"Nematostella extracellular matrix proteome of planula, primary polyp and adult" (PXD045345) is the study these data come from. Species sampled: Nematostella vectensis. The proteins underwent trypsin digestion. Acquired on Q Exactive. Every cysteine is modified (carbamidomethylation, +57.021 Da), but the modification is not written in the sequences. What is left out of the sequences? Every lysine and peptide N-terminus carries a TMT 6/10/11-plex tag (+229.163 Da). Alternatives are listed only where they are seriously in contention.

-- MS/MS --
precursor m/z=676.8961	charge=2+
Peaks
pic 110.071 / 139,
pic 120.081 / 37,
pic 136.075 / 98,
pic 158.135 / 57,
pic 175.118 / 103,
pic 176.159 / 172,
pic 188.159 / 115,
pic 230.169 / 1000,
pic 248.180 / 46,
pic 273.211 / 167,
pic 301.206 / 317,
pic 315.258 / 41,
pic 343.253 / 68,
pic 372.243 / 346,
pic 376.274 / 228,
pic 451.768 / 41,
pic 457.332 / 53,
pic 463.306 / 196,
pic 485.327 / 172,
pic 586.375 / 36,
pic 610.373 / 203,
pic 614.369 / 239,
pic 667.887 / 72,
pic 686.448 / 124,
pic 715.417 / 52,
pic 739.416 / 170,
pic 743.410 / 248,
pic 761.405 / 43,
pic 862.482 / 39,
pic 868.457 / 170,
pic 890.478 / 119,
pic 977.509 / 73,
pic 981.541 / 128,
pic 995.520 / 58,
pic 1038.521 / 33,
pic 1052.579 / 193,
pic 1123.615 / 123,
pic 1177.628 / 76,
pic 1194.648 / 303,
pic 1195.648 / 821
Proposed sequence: AALEEFSK 99%
Precursor mass error: +1.7 ppm
Explained intensity: 63%
Bond coverage: 7 of 7
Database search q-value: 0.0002
Taxon: Nematostella vectensis
Assigned peaks: immonium F at 120.081, tag ion at 230.169, a1+ at 273.211, b1+ at 301.206, b2+ at 372.243, y1+ at 376.274, a3+ at 457.332, y2+ at 463.306, b3+ at 485.327, a4+ at 586.375, y3+ at 610.373, b4+ at 614.369, parent-H2O++ at 667.887, a5+ at 715.417, y4+ at 739.416, b5+ at 743.410, a6+ at 862.482, y5+ at 868.457, b6+ at 890.478, b7+ at 977.509, y6+ at 981.541, y7+ at 1052.579